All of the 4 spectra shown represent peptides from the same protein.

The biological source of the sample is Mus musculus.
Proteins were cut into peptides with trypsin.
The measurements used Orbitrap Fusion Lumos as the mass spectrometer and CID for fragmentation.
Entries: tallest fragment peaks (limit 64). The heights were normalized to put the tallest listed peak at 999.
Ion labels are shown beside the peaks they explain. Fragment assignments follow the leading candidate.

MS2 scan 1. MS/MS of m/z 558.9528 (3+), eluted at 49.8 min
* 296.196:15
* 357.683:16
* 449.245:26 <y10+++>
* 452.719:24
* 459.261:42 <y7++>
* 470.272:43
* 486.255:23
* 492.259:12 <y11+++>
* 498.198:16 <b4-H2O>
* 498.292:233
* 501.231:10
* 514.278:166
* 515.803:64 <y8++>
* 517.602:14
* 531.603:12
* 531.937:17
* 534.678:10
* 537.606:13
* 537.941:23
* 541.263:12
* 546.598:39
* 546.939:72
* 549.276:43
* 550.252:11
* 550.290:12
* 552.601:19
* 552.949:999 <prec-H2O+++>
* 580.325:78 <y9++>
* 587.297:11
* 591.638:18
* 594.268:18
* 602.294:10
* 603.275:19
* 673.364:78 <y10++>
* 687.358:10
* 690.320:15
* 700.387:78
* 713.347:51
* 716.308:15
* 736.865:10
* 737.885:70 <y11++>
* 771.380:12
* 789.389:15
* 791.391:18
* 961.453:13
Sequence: EAEWELSREELKR
Confidence: 0.99

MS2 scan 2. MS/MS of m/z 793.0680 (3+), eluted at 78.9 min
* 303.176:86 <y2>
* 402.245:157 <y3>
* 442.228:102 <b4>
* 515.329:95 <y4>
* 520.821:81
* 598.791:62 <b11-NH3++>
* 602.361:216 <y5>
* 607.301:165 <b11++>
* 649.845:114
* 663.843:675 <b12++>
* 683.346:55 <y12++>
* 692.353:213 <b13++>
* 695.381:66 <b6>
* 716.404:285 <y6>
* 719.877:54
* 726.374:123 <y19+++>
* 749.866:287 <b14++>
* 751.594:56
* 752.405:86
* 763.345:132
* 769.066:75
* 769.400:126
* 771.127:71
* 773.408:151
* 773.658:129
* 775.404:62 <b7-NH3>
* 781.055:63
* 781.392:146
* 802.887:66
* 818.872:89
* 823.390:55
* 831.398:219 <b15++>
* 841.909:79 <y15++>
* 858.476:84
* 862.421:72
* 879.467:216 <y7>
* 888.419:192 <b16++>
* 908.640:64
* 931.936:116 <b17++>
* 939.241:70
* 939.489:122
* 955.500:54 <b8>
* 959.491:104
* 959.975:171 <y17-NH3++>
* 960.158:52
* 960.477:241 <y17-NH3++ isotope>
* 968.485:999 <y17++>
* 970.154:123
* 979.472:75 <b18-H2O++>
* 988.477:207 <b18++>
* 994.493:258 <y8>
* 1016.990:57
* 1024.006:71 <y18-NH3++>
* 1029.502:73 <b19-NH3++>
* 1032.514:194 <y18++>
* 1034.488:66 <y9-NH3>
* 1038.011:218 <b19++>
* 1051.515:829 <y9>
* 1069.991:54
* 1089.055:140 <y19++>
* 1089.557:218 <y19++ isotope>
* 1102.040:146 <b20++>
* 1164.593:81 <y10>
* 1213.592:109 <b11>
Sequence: AELQPRPYGSNLGDYNSLVQR
Confidence: 0.99

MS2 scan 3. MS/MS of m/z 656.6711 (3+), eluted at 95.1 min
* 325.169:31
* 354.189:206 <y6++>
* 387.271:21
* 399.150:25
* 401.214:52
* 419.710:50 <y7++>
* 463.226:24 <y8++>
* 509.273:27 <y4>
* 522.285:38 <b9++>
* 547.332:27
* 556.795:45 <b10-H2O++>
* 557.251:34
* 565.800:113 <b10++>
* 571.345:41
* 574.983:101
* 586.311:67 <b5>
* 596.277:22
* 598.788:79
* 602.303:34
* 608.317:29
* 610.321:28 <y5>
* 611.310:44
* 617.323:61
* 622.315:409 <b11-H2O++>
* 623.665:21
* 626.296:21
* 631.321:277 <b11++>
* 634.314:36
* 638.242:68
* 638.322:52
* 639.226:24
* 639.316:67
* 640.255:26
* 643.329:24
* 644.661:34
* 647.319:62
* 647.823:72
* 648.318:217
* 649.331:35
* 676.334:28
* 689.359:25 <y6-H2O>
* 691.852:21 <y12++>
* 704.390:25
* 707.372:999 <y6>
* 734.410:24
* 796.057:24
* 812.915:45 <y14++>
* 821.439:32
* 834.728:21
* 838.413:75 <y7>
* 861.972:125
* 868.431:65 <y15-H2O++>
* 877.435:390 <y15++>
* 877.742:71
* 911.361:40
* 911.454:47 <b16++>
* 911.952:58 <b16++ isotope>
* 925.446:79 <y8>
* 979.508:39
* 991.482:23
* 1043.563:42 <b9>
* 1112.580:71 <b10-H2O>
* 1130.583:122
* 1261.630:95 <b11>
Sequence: TLEELKSELSMPTSFQK
Confidence: 0.99

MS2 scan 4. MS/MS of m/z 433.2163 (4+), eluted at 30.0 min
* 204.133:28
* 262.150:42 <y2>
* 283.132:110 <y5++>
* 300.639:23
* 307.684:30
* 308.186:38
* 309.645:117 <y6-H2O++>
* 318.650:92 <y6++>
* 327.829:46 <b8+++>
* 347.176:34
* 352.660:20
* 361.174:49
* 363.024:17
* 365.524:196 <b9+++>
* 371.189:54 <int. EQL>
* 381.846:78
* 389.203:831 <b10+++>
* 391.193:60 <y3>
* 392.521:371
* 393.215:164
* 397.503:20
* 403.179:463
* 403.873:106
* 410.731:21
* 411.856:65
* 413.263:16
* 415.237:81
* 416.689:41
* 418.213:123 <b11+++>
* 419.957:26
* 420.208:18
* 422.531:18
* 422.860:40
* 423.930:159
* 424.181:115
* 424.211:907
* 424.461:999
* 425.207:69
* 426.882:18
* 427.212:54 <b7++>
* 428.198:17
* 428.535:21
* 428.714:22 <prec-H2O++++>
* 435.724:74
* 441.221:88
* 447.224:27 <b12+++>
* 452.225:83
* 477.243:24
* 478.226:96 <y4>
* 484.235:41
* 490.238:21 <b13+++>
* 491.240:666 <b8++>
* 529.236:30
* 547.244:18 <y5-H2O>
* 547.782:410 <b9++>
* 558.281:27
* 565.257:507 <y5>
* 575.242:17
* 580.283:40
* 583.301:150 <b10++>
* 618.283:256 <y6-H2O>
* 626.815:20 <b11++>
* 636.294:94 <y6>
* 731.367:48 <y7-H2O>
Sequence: HRSELTEQLASSESR
Confidence: 0.99

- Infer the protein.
  Pericentrin (Pcnt, P48725).